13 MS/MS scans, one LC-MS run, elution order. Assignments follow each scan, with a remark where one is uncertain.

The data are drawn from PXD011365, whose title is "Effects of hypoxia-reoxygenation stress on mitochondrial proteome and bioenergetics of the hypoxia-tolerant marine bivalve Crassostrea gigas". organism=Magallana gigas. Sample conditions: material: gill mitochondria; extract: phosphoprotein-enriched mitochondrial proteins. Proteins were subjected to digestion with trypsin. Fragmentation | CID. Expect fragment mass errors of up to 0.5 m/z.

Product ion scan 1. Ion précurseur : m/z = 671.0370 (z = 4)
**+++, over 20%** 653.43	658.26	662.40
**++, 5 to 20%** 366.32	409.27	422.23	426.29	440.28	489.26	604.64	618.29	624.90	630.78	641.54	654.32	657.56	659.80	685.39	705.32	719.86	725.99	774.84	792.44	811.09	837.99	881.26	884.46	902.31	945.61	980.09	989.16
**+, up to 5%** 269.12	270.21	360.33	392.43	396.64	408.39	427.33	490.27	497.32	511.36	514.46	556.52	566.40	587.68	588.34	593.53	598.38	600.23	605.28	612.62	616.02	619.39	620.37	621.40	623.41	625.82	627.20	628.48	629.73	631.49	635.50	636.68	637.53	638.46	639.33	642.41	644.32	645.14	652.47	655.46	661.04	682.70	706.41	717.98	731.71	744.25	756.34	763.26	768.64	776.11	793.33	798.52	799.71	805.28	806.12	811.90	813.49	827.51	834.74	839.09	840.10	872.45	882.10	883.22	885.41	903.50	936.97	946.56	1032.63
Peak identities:
b19+++	659.80
y12++	624.90
y5	618.29
b16++	837.99
b18++	945.61
b19++	989.16
y4	489.26
y7	792.44
y6	705.32
y5 isotope	619.39
y7 isotope	793.33
y4 isotope	490.27
y6 isotope	706.41
Peptide call: YSSDNHETTSSSHAGISQSSEEANR 95%
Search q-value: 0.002
From protein: Active breakpoint cluster region-related protein (A0A8W8K3P3)
Observed mass: 2680.119 Da

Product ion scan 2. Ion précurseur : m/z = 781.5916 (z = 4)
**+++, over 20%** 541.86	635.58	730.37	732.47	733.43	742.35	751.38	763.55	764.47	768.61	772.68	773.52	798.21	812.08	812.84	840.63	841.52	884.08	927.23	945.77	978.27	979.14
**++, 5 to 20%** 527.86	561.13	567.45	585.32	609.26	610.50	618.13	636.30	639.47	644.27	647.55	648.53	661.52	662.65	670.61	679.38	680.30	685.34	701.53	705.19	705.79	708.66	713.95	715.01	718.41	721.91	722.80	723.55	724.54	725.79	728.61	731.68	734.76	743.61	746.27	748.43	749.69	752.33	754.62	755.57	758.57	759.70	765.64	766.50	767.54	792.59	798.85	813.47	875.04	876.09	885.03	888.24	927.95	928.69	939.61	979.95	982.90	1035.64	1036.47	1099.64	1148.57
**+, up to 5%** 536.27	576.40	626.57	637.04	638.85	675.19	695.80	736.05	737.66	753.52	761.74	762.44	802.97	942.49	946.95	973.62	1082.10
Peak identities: none made
Peptide call: no confident match
Observed mass: 3122.337 Da

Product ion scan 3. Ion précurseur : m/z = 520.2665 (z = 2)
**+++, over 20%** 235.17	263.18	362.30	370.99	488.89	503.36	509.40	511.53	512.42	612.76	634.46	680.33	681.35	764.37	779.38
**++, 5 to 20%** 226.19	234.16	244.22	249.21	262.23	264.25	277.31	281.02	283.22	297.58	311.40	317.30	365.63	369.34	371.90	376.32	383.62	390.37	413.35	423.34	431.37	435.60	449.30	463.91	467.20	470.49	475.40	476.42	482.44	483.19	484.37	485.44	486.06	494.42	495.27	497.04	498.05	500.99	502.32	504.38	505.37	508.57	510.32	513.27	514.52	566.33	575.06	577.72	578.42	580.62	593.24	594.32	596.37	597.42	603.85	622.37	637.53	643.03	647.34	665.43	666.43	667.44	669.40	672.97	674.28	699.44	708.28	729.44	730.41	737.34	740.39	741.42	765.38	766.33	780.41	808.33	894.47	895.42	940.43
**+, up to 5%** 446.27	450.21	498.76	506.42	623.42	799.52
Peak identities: none made
Peptide call: none found
Observed mass: 1038.518 Da

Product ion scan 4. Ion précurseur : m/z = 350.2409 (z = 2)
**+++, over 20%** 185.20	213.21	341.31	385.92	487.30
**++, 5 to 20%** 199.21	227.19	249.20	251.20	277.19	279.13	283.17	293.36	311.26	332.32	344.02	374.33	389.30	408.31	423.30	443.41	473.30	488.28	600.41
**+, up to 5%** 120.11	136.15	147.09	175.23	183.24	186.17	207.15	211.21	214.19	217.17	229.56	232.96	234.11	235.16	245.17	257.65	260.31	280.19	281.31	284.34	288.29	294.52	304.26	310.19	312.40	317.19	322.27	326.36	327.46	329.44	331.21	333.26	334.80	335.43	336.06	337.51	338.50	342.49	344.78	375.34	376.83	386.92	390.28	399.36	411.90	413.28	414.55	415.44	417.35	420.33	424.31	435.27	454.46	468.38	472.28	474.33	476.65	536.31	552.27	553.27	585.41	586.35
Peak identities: none made
Peptide call: unknown
Observed mass: 698.467 Da

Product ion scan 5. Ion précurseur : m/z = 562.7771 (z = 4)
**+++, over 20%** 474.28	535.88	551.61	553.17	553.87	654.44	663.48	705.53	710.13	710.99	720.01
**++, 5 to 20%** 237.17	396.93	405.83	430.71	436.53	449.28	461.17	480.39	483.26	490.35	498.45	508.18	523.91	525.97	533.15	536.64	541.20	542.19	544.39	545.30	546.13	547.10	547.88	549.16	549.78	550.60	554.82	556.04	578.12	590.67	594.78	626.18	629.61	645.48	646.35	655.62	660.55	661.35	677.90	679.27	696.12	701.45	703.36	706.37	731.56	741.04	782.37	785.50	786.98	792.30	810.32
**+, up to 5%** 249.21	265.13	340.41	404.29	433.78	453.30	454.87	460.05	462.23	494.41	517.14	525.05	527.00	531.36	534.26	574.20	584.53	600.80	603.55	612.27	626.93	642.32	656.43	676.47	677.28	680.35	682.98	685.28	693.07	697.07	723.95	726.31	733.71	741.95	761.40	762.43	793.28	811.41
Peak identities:
b13-H2O++	710.99
b13++	720.01
b12-H2O++ or y18-H2O+++	654.44
b12++	663.48
y6	679.27
y18+++	660.55
b8++	490.35
y7	810.32
b14++	785.50
y5	578.12
y7++	405.83
y7-H2O	792.30
b19+++	701.45
y7 isotope	811.41
y6 isotope	680.35
Peptide call: LRHEDTNLASSTIMTESSQK 98%
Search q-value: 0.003
From protein: Beta-arrestin-1 (CGI_10017761, K1QR59)
Observed mass: 2247.079 Da

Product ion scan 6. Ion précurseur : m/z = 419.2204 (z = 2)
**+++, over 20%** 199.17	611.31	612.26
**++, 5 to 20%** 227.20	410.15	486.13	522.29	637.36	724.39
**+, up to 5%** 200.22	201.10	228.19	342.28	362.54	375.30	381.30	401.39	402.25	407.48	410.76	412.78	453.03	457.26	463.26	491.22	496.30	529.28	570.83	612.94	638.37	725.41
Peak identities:
y5	611.31
a2	199.17
y5 isotope	612.26
b2	227.20
y6	724.39
p-H2O++	410.15
y6 isotope	725.41
y4	496.30
y3	381.30
Peptide call: LLDDFSK 75%
Observed mass: 836.426 Da

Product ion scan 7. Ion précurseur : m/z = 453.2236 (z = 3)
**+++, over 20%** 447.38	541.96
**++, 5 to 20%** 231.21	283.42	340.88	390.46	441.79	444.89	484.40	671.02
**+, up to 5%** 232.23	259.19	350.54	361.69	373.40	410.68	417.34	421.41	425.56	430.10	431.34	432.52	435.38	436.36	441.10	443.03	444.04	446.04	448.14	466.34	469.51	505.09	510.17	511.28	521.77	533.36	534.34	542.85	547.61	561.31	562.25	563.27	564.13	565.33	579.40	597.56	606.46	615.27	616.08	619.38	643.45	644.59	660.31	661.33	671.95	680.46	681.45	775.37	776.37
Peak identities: none made
Peptide call: not identified
Observed mass: 1356.649 Da

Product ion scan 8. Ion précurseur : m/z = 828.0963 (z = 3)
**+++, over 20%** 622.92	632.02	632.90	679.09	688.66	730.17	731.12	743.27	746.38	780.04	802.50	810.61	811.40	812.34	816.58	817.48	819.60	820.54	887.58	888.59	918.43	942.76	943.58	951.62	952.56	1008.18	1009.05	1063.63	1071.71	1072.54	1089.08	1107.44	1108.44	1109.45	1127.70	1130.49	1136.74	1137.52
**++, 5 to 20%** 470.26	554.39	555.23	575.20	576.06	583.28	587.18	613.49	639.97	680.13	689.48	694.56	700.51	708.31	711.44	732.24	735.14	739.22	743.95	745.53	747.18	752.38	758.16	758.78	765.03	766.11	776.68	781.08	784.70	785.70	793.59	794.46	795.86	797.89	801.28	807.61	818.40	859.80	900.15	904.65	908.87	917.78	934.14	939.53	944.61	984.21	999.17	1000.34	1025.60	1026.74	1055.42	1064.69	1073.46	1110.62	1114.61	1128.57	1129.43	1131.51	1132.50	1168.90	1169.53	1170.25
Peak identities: none made
Peptide call: no reliable match
Observed mass: 2481.267 Da

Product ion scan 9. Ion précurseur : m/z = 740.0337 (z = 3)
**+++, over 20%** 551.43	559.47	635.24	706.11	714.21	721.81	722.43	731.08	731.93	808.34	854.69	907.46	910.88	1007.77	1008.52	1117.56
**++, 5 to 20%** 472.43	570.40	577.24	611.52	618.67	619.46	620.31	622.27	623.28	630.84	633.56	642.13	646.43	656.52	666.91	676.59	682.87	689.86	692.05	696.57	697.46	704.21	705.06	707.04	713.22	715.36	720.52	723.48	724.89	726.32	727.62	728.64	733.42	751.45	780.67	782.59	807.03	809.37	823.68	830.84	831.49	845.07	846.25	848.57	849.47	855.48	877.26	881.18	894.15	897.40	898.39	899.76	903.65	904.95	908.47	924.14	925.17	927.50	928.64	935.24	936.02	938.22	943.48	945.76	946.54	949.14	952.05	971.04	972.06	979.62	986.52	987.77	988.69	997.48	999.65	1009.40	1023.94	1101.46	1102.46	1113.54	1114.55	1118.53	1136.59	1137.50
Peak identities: none made
Peptide call: no confident match
Observed mass: 2217.079 Da

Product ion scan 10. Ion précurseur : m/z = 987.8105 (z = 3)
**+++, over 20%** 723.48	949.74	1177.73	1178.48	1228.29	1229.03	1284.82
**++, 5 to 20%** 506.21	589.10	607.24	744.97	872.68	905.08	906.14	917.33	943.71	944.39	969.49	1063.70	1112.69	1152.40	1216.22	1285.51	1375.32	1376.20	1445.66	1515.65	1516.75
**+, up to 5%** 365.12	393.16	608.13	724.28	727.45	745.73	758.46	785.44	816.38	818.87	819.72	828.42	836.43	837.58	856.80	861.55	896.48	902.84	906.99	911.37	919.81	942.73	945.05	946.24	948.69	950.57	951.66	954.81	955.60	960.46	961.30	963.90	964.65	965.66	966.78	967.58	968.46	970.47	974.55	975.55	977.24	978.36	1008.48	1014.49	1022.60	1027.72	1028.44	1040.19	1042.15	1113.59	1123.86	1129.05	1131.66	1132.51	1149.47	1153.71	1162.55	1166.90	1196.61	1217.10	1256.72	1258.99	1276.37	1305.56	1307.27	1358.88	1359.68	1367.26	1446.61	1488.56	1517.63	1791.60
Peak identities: none made
Peptide call: none found
Observed mass: 2960.410 Da

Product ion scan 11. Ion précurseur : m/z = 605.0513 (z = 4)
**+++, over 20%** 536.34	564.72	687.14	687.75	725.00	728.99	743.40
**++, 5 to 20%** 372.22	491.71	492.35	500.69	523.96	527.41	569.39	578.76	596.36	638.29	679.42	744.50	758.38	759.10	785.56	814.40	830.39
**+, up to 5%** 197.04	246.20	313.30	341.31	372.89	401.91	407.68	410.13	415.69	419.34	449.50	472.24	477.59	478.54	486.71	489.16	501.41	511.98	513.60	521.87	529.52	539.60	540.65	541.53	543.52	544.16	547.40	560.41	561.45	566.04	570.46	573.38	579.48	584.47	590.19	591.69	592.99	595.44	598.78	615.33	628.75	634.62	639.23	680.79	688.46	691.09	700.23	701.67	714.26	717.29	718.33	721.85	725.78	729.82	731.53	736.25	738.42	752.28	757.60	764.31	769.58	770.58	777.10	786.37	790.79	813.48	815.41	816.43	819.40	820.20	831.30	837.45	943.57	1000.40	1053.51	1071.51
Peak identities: none made
Peptide call: unknown
Observed mass: 2416.176 Da

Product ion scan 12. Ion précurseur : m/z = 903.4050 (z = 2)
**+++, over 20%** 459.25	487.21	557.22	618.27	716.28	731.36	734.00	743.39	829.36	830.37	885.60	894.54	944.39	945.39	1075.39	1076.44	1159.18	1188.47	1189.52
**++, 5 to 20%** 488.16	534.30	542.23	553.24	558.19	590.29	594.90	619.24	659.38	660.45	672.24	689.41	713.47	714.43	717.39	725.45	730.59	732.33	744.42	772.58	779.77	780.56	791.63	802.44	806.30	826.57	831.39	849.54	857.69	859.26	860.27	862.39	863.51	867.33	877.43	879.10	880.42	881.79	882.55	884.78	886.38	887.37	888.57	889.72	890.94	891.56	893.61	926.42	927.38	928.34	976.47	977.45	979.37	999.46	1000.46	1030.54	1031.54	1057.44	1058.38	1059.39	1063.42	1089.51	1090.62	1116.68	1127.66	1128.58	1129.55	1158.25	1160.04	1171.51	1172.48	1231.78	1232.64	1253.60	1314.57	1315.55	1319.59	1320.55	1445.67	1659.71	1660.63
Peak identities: none made
Peptide call: not identified
Observed mass: 1804.795 Da

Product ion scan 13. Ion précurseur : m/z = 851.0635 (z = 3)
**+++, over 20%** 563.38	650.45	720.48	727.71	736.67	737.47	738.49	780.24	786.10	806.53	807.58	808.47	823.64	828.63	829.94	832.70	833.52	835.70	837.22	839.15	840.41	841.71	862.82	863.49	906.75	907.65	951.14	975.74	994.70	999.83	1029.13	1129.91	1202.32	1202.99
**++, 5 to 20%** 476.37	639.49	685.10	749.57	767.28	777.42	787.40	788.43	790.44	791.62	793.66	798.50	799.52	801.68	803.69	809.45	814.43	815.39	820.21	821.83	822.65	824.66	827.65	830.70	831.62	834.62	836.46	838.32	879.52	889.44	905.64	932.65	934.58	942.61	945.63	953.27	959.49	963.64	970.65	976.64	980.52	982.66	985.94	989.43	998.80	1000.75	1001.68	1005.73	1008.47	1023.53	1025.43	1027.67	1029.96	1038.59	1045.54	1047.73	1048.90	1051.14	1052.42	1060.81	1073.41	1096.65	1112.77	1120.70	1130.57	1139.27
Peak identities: none made
Peptide call: no reliable match
Observed mass: 2550.169 Da